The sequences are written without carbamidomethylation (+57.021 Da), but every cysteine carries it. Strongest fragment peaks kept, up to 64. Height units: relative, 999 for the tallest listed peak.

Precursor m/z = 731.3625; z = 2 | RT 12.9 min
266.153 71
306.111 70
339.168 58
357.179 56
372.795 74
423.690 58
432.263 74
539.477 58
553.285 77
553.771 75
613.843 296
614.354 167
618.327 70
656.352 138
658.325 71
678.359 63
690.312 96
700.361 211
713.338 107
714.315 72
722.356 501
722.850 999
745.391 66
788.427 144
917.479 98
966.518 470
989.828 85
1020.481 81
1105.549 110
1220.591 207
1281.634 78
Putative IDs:
1. QLDSTEGLADREK	secure, 99%
Modifications: none | Chemical formula: C59H100N18O25 | Source protein: TPR domain protein (MXAN_5924, Q1CZW2) | Taxon: Myxococcus xanthus | Measured neutral mass: 1460.710 Da
Assignments: prec-NH3++ 722.850; prec-H2O++ 722.356; y11 1220.591; y7 788.427; y10 1105.549; y8 917.479; y10++ 553.285; y3 432.263; b7-NH3 714.315; y12-H2O++ 658.325; y5 618.327; b3-H2O 339.168; b3 357.179

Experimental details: Sampled organism(s): Myxococcus xanthus DK 1622. The sample: strain: DK1622 background; material: cells. The protease here was trypsin. MS2 spectra: HCD, acquired on Orbitrap Exploris 480.